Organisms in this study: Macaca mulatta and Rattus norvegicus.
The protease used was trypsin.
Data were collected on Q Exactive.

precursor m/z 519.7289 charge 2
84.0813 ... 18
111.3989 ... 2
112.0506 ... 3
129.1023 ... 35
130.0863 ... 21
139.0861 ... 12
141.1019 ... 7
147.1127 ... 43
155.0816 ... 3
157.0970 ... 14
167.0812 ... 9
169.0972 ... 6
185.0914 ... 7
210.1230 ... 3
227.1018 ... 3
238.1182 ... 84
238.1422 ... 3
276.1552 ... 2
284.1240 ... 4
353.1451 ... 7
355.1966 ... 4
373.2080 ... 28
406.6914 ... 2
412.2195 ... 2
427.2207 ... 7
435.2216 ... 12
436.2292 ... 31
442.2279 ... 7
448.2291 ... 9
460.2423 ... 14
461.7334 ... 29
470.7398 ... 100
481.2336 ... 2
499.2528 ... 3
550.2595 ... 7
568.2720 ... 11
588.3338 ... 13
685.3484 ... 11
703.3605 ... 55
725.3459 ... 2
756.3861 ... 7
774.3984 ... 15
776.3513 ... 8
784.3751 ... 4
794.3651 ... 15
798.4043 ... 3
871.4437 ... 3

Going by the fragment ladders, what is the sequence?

For precursor m/z 519.7289 and charge 2+: neutral mass 1037.443 Da.

y ladder, starting at 19.018 for water plus a proton, read from the C-terminus:
y1 147.1127: +128.0949 = K
y2 276.1552: +129.0425 = E
y3 373.2080: +97.0528 = P
y4 460.2423: +87.0343 = S
y5 588.3338: +128.0915 = K
y6 703.3605: +115.0267 = D
y7 774.3984: +71.0379 = A
y8 871.4437: +97.0453 = P
The gap from the last y ion to the whole peptide (MH+) is 167.01, which corresponds to S(+79.97)

The spectrum is assigned to S(ph)PADKSPEK, calculated mass 1037.443 Da.

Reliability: high
What each peak is: imm K-NH3 = 84.0813 | y1-H2O = 129.1023 | y1-NH3 = 130.0863 | int PA-CO = 141.1019 | y1 = 147.1127 | int SP-CO = 157.0970 | b2-H3PO4 = 167.0812 | int PA = 169.0972 | int SP = 185.0914 | int PE = 227.1018 | b3-H3PO4 = 238.1182 | y2 = 276.1552 | int PAD = 284.1240 | b4-H3PO4 = 353.1451 | y3-H2O = 355.1966 | y3 = 373.2080 | int PADK = 412.2195 | y8-H2O^2+ = 427.2207 | y8^2+ = 436.2292 | y4-H2O = 442.2279 | y4 = 460.2423 | precursor-H3PO4^2+ = 470.7398 | int PADKS = 499.2528 | b6-H3PO4 = 568.2720 | y5 = 588.3338 | y6-H2O = 685.3484 | y6 = 703.3605 | y7-H2O = 756.3861 | y7 = 774.3984 | b8-H3PO4 = 794.3651 | y8 = 871.4437